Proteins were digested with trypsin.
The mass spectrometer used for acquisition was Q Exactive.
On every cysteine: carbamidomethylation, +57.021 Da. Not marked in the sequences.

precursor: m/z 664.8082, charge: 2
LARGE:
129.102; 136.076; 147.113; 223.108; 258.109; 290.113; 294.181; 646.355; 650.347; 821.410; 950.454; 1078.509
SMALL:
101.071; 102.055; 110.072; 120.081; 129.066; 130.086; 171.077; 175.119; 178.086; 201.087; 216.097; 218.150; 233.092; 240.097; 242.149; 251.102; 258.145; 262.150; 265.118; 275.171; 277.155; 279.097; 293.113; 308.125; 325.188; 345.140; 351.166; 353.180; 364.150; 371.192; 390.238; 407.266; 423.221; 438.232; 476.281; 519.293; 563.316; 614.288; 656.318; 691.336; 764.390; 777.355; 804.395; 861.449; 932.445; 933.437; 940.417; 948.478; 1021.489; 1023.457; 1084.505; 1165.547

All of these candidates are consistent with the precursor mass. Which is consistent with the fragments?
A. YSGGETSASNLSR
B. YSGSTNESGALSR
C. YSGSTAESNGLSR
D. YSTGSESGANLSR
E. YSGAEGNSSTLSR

Select E (YSGAEGNSSTLSR). Matched fragment ions of the b and y series: 7 for A, 7 for B, 7 for C, 5 for D and 13 for E.

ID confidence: 0.99
Marked peaks: 101.071 -> internal GA-CO, 102.055 -> Imm-E, 129.066 -> internal GA, 136.076 -> Imm-Y, 175.119 -> y1, 201.087 -> internal AE, 216.097 -> internal SGA, 223.108 -> a2, 233.092 -> b2-H2O, 240.097 -> internal GAE-H2O, 251.102 -> b2, 258.109 -> internal GAE, 262.150 -> y2, 290.113 -> b3-H2O, 308.125 -> b3, 345.140 -> internal SGAE, 476.281 -> y4, 563.316 -> y5, 650.347 -> y6, 764.390 -> y7, 821.410 -> y8, 932.445 -> y9-H2O, 933.437 -> y9-NH3, 950.454 -> y9, 1021.489 -> y10, 1078.509 -> y11, 1165.547 -> y12